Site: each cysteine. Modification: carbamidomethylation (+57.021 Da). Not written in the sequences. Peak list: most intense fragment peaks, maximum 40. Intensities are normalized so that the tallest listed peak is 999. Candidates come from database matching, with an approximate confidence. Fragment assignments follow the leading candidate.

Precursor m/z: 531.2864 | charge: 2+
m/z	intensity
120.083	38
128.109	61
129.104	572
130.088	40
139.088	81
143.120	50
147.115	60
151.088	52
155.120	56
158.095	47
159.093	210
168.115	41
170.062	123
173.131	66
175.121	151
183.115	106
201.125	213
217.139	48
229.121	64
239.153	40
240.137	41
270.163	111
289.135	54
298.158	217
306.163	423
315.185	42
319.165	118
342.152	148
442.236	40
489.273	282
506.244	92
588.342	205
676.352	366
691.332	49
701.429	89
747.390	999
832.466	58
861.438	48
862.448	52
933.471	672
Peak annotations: y1+ +R 175.121, y2+ +M 306.163, y4+ +AE 506.244, y6+ +GL 676.352, y7+ +A 747.390, y8+ +W 933.471, b2+ +KW 315.185, y1-NH3+ 158.095, y2-NH3+ 289.135, b2-NH3+ 298.158, Imm-W 159.093
Call: KWAGLAEMR - 0.99
Modifications: none
Monoisotopic mass: 1060.5488 Da
Share of listed intensity explained: 53%
Source protein: Ubiquitin thioesterase otulin (OTULIN, Q96BN8)
Residues: 198-206
Taxon: Homo sapiens
Precursor neutral mass: 1060.558 Da
Residues whose order the peaks leave open: G4-L5, A6-E7

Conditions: The analysed material came from Homo sapiens. The protein sample was treated with trypsin for digestion. These are HCD spectra.